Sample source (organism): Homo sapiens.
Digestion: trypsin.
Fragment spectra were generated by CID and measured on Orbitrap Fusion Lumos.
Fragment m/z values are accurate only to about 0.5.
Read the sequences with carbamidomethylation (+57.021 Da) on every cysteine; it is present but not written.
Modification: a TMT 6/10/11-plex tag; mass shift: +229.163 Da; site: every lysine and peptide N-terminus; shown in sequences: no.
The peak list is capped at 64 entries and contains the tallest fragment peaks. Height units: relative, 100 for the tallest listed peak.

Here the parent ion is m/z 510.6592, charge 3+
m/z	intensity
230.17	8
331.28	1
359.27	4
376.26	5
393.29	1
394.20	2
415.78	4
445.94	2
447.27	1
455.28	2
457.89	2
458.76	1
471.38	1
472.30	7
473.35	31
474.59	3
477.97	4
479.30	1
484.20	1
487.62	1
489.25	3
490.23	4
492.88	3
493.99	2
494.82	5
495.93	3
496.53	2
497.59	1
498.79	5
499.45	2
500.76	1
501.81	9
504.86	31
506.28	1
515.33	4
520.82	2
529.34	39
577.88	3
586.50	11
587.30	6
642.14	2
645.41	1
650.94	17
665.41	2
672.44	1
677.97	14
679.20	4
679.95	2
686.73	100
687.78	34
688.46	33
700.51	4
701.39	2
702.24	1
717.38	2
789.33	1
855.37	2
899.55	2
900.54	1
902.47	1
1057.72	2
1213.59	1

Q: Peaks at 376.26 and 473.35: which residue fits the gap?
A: They sit 97.09 apart, and that matches proline (P) (residue mass 97.05).

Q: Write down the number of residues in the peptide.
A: Residue count: 7.

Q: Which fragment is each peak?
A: 529.34 (b5++ or y5++); 473.35 (y2); 504.86 (parent-H2O+++); 586.50 (y6++); 472.30 (y4++); 376.26 (y1); 415.78 (y3++); 700.51 (b4); 359.27 (b1); 701.39 (b4 iso1)

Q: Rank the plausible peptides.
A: ENNLKPK (firm, 99%)

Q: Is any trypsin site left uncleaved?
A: No.

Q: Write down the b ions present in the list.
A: b1 and b4.